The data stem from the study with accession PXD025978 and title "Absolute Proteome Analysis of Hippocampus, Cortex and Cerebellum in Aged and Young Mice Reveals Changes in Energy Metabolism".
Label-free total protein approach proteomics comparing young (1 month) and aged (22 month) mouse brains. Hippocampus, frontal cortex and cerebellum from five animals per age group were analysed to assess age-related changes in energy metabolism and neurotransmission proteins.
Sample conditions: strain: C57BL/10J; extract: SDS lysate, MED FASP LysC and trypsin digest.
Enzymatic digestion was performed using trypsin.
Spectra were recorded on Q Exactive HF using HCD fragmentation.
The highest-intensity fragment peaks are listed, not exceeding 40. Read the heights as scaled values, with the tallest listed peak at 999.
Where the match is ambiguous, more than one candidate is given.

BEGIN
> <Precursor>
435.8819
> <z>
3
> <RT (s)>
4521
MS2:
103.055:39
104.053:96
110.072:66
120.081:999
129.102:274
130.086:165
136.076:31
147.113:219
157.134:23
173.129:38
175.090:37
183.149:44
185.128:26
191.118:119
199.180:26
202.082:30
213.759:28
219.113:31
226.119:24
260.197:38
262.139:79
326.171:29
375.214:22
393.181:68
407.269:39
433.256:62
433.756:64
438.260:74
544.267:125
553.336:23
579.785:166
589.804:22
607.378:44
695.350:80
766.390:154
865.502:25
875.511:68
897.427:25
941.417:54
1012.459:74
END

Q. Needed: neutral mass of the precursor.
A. By the relation M = (m/z − 1.00728) × 3, M is 1304.624 Da.

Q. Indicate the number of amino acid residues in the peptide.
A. The peptide is 10 residues long.

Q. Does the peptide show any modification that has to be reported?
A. Negative.

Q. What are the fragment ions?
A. 147.113 y1 +K, 262.139 y2 +D, 393.181 y3 +M, 544.267 y8(2+), 579.785 y9(2+) +A, 219.113 b2 +FA, 129.102 y1-H2O, 130.086 y1-NH3, 191.118 a2, 375.214 internal AFR, 433.256 internal RIY, 104.053 imm. M, 120.081 imm. F, 136.076 imm. Y

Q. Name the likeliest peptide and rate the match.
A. FAFRIYDMDK, 0.99

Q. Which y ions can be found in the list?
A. y1, y2, y3, y8 and y9.

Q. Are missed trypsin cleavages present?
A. The enzyme failed to cut after R4, giving a count of 1.